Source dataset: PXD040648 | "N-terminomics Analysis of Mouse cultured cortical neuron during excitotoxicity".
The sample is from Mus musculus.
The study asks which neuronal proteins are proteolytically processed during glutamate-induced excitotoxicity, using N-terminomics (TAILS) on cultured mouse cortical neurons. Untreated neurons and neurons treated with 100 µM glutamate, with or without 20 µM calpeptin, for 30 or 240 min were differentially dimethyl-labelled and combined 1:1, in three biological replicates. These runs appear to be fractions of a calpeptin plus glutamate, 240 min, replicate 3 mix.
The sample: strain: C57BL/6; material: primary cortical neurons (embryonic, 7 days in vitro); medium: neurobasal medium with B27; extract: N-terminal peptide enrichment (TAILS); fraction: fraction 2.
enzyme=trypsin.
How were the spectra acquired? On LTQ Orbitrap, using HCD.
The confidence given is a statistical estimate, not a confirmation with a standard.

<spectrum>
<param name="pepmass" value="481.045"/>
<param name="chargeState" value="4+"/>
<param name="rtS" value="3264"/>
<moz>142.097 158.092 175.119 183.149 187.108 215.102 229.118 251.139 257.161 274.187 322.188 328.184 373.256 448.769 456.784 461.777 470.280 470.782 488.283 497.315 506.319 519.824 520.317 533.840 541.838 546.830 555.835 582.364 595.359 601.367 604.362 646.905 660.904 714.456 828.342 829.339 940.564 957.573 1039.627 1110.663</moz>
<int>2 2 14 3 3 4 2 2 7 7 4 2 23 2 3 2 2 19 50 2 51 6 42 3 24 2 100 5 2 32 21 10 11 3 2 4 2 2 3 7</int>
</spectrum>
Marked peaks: 175.119: y1 | 274.187: y2 | 373.256: y3 | 488.283: y4 | 601.367: y5 | 714.456: y6 | 519.824: y10^2 | 940.564: b9 | 470.782: b9^2 | 1039.627: b10 | 520.317: b10^2 | 1110.663: b11 | 555.835: b11^2 | 604.362: b12^2 | 660.904: b13^2 | 158.092: y1-NH3 | 461.777: b9-H2O^2 | 546.830: b11-H2O^2 | 595.359: b12-H2O^2 | 257.161: a3 | 187.108: int(DV-CO) | 215.102: int(DV) | 229.118: int(ID) | 328.184: int(IDV)
Sequence: VNAAK(+28.03)NK(+28.03)TGVAPIIDVVR [likely, 80%]